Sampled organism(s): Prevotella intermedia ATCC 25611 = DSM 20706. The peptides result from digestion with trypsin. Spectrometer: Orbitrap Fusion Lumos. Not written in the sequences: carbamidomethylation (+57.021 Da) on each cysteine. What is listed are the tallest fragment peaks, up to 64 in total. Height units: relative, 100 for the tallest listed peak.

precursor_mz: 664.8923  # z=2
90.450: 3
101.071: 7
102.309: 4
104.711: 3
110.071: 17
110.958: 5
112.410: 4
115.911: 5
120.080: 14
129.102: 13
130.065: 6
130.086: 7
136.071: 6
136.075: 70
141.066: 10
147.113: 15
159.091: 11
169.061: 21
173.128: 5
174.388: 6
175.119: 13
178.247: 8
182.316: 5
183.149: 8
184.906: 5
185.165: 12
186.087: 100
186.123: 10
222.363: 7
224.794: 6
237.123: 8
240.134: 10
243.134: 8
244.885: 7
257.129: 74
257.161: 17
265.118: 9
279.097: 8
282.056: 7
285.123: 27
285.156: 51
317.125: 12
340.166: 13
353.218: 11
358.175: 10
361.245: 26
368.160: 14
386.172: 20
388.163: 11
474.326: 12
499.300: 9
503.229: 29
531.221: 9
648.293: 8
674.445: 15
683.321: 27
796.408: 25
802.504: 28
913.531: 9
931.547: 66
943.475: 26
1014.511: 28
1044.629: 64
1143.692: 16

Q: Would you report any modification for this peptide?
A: No reportable modification.

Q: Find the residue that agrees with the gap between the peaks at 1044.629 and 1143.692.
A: The peaks are 99.063 apart, matching valine (V) with residue mass 99.068.

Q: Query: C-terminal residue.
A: Lysine, symbol K.

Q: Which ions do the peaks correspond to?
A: 147.11 y1 +K, 361.25 y3 +TL, 474.33 y4 +L, 674.45 y6 +SL, 802.50 y7 +Q, 931.55 y8 +E, 1044.63 y9 +L, 1143.69 y10 +V, 186.09 b2 +AN, 285.16 b3 +V, 129.10 y1-H2O, 130.09 y1-NH3, 913.53 y8-H2O, 169.06 b2-NH3, 257.16 a3, 101.07 immonium Q

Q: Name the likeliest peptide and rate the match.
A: ANVLEQSLLTLK (secure)

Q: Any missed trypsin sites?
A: Missed cleavages: none.

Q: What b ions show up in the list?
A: b2 and b3.

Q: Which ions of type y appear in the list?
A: y1, y3, y4, y6, y7, y8, y9 and y10.